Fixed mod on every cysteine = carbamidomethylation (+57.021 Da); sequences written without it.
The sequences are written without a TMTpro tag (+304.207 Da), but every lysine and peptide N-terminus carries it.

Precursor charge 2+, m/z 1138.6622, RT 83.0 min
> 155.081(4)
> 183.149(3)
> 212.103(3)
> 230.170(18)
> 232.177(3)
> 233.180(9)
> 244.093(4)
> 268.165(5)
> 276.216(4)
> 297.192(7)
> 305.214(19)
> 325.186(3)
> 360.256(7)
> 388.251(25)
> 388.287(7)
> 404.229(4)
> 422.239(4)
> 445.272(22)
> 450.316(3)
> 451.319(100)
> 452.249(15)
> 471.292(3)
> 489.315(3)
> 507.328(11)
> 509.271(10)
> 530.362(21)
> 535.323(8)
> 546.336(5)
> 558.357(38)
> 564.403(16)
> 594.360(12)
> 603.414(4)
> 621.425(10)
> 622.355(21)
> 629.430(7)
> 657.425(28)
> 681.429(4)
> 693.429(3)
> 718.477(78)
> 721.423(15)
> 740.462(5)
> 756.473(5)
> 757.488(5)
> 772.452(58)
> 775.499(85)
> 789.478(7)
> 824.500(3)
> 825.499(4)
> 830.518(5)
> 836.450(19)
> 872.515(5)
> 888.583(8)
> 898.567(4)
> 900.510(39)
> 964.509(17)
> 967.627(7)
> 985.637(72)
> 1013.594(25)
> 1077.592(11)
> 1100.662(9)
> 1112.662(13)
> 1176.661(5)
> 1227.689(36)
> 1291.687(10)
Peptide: M(ox)GLVDQLVDPLGPGIK
Confidence in the match: confident
Mods: oxidation on M1
Elemental formula: C90[13C]14H176N20[15N]4O29S
Theoretical neutral mass: 2275.3107 Da
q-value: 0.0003
Source protein: Trifunctional enzyme subunit alpha, mitochondrial (Hadha, Q64428)
Species: Rattus norvegicus
Observed mass: 2275.310 Da
Peak assignments: y1 451.319, y2 564.403, y3 621.425, y4 718.477, y5 775.499, y6 888.583, y7 985.637, y8 1100.662, b1 452.249, b2 509.271, b3 622.355, b4 721.423, b5 836.450, b6 964.509, b7 1077.592, b8 1176.661, b9 1291.687, y3-H2O 603.414, b2-CH4SO 445.272, b3-CH4SO 558.357, b4-CH4SO 657.425, b5-CH4SO 772.452, b6-CH4SO 900.510, b7-CH4SO 1013.594, b8-CH4SO 1112.662, b9-CH4SO 1227.689, a3 594.360, a4 693.429, int GP 155.081, int GPG 212.103, int DQ 244.093, int PLG 268.165, int LGPG 325.186, int PLGPG 422.239, int PLGPGI 535.323, tag ion 305.214

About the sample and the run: The biological material was derived from Rattus norvegicus. Experimental condition: material: whole brain. Digestion of the proteins employed trypsin. MS2 spectra: HCD, acquired on Orbitrap Fusion.